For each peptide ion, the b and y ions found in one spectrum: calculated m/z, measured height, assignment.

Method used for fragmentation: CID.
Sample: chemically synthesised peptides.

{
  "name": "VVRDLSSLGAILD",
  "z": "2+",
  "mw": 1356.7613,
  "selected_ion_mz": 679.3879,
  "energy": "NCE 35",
  "data": {"199.144": [0.01, "b2"], "247.129": [0.14, "y2"], "335.698": [0.01, "b6^2+"], "355.245": [0.08, "b3"], "360.213": [0.06, "y3"], "379.214": [0.01, "b7^2+"], "431.250": [0.01, "y4"], "435.756": [0.01, "b8^2+"], "464.267": [0.02, "b9^2+"], "470.272": [0.02, "b4"], "488.271": [0.06, "y5"], "499.785": [0.28, "b10^2+"], "556.327": [1.00, "b11^2+"], "580.320": [0.01, "y11^2+"], "583.356": [0.07, "b5"], "601.356": [0.05, "y6"], "612.869": [0.84, "b12^2+"], "629.854": [0.01, "y12^2+"], "670.388": [0.07, "b6"], "688.388": [0.02, "y7"], "757.420": [0.09, "b7"], "775.420": [0.04, "y8"], "870.504": [0.26, "b8"], "888.504": [0.01, "y9"], "927.526": [0.05, "b9"], "998.563": [0.51, "b10"], "1003.531": [0.02, "y10"], "1111.647": [0.59, "b11"], "1159.632": [0.02, "y11"], "1224.731": [0.01, "b12"]}
}

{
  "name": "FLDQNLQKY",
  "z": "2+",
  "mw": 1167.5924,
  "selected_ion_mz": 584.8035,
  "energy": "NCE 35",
  "data": {"182.081": [0.07, "y1"], "261.160": [0.26, "b2"], "276.163": [0.01, "y4^2+"], "310.176": [0.56, "y2"], "376.187": [0.13, "b3"], "438.235": [0.17, "y3"], "454.727": [0.02, "y7^2+"], "494.267": [0.13, "b8^2+"], "504.245": [0.09, "b4"], "511.269": [0.05, "y8^2+"], "551.319": [0.09, "y4"], "618.288": [0.10, "b5"], "665.362": [0.15, "y5"], "731.372": [0.24, "b6"], "793.420": [0.15, "y6"], "859.431": [0.71, "b7"], "908.447": [1.00, "y7"], "987.526": [0.20, "b8"], "1021.531": [0.03, "y8"]}
}

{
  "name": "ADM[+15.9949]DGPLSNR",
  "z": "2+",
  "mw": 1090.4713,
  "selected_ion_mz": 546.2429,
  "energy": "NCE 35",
  "data": {"175.119": [0.05, "y1"], "187.071": [0.01, "b2"], "289.162": [0.24, "y2"], "293.669": [0.01, "y5^2+"], "322.180": [0.01, "y6^2+"], "334.107": [0.11, "b3"], "376.194": [1.00, "y3"], "449.134": [0.34, "b4"], "453.211": [0.72, "y8^2+"], "489.278": [0.20, "y4"], "506.155": [0.28, "b5"], "510.724": [0.15, "y9^2+"], "586.331": [0.44, "y5"], "603.208": [0.01, "b6"], "643.352": [0.59, "y6"], "716.292": [0.49, "b7"], "758.379": [0.44, "y7"], "803.324": [0.10, "b8"], "905.415": [0.05, "y8"], "917.367": [0.04, "b9"], "1020.441": [0.01, "y9"]}
}

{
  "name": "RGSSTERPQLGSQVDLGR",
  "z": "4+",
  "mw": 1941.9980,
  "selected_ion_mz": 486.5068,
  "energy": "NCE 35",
  "data": {"173.116": [0.01, "y3^2+"], "175.119": [0.01, "y1"], "214.130": [0.01, "b2"], "230.629": [0.02, "y4^2+"], "232.140": [0.11, "y2"], "245.124": [0.01, "b5^2+"], "280.164": [0.08, "y5^2+"], "301.162": [0.01, "b3"], "309.646": [0.01, "b6^2+"], "333.837": [0.01, "b9^3+"], "344.193": [0.04, "y6^2+"], "345.224": [0.15, "y3"], "371.532": [0.02, "b10^3+"], "387.696": [0.07, "b7^2+"], "387.709": [0.07, "y7^2+"], "388.194": [0.07, "b4"], "390.539": [0.11, "b11^3+"], "416.220": [0.01, "y8^2+"], "419.550": [0.15, "b12^3+"], "442.581": [0.01, "y12^3+"], "460.251": [0.77, "y4"], "462.236": [0.16, "b13^3+"], "500.252": [0.06, "b9^2+"], "519.278": [0.01, "y14^3+"], "536.791": [0.01, "y10^2+"], "556.794": [0.11, "b10^2+"], "559.320": [0.29, "y5"], "571.296": [0.05, "b16^3+"], "577.299": [0.01, "y16^3+"], "585.305": [0.26, "b11^2+"], "585.317": [0.26, "y11^2+"], "590.303": [0.01, "b17^3+"], "596.306": [0.01, "y17^3+"], "618.284": [0.01, "b6"], "628.821": [0.20, "b12^2+"], "663.368": [0.01, "y12^2+"], "687.378": [0.03, "y6"], "692.850": [1.00, "b13^2+"], "727.889": [0.01, "y13^2+"], "742.384": [0.05, "b14^2+"], "774.385": [0.01, "b7"], "774.410": [0.01, "y7"], "778.413": [0.01, "y14^2+"], "799.898": [0.08, "b15^2+"], "821.929": [0.01, "y15^2+"], "831.432": [0.01, "y8"], "865.445": [0.01, "y16^2+"], "893.956": [0.01, "y17^2+"], "1072.575": [0.01, "y10"]}
}